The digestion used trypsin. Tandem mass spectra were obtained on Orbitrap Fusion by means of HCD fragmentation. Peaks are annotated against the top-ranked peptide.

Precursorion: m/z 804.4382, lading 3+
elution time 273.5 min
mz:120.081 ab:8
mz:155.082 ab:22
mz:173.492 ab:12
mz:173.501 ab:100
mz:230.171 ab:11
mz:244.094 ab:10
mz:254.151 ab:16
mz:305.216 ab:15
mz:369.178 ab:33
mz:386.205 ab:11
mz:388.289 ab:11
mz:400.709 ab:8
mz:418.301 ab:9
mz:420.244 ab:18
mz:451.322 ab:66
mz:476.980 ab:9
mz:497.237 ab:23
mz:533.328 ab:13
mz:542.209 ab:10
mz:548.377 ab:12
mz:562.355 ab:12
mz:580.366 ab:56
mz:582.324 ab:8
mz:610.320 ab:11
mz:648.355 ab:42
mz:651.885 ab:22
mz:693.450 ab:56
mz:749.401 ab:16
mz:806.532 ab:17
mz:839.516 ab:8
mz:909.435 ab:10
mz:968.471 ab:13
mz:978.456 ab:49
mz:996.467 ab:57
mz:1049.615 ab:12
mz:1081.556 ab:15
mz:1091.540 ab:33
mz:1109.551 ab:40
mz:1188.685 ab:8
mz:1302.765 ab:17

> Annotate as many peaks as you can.
451.32 (y1), 580.37 (y2), 693.45 (y3), 806.53 (y4), 1049.62 (y6), 1302.77 (y9), 651.89 (y9^2), 420.24 (b1), 533.33 (b2), 648.36 (b3), 749.40 (b4), 909.44 (b5), 996.47 (b6), 1109.55 (b7), 562.36 (y2-H2O), 1188.69 (y8-NH3), 978.46 (b6-H2O), 1091.54 (b7-H2O), 968.47 (a6), 1081.56 (a7), 155.08 (internal PG), 244.09 (internal DQ), 254.15 (internal PGV), 369.18 (internal PGVD), 497.24 (internal PGVDQ), 610.32 (internal PGVDQL), 305.22 (tag ion)

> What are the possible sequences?
(+304.21)-DIDTC(+57.02)SIPGVDQLIEK(+304.21), 0.99

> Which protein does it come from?
Cingulin-like protein 1 (Cgnl1, Q6AW69), residues 345 to 360.

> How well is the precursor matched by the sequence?
Calc. m/z 804.4376, error +0.7 ppm.

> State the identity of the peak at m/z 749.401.
Peak at m/z 749.401, assigned b4: the first 4 residues (DIDT), charge 1+.